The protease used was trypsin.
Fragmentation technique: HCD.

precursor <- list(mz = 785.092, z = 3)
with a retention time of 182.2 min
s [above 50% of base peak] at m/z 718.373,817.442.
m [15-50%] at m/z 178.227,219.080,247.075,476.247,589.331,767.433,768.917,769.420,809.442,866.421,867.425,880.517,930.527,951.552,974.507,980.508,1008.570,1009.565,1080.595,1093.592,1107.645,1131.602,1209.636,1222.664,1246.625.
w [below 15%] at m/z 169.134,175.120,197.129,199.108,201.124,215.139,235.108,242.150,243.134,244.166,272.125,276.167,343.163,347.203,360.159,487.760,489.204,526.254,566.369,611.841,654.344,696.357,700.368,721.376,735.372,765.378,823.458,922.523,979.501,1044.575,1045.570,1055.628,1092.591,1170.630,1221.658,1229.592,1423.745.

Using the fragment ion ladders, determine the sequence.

With a charge of 3+, the precursor at m/z 785.092 amounts to 2352.254 Da as a neutral molecule.

Start at 19.018 (water plus a proton) and follow the y series from the C-terminus:
y1 175.120: +156.102 = R
y2 276.167: +101.047 = T
y3 347.203: +71.036 = A
y4 476.247: +129.044 = E
y5 589.331: +113.084 = L/I
y6 718.373: +129.042 = E
y7 817.442: +99.069 = V
y8 930.527: +113.085 = L/I
y9 1044.575: +114.048 = N
y10 1131.602: +87.027 = S
y11 1246.625: +115.023 = D
Delta mass, final y ion to intact peptide (MH+): 1106.64 = an unresolved gap

b ladder, starting at 1.007 for a proton, read from the N-terminus:
b? 654.344: +653.337 = an unresolved gap
b? 767.433: +113.089 = L/I
b? 880.517: +113.084 = L/I
b? 951.552: +71.035 = A
b? 1008.570: +57.018 = G
b? 1107.645: +99.075 = V
b? 1222.664: +115.019 = D
b? 1423.745: +201.081 = perhaps N + S (order unknown)

Reading, N- to C-terminus: [653.337]LLAGVDSNLVELEATR (unresolved stretches are given as masses). Mass does not tell L from I, so L stands for either.

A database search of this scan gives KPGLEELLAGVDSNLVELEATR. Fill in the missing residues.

653.337 Da is KPGLEE, whose residues add up to 653.338.
Whole peptide: calculated 2352.254 Da, measured 2352.254.

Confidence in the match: 0.99
Peak annotations:
y1: 175.120
int LE-28: 215.139
int LAG: 242.150
int LE: 243.134
int GVD: 272.125
y2: 276.167
int AGVD: 343.163
y3: 347.203
y4: 476.247
int PGLEE: 526.254
y5: 589.331
b12(2+): 611.841
b6: 654.344
y6-18: 700.368
y6: 718.373
b7: 767.433
b15(2+): 768.917
b15(2+) M+1: 769.420
b16-18(2+): 809.442
y7: 817.442
b8: 880.517
y8: 930.527
b9: 951.552
y18(2+): 979.501
b10: 1008.570
b10 M+1: 1009.565
y9: 1044.575
y9 M+1: 1045.570
b11: 1107.645
y10: 1131.602
b12: 1222.664
y11-17: 1229.592
y11: 1246.625
b14: 1423.745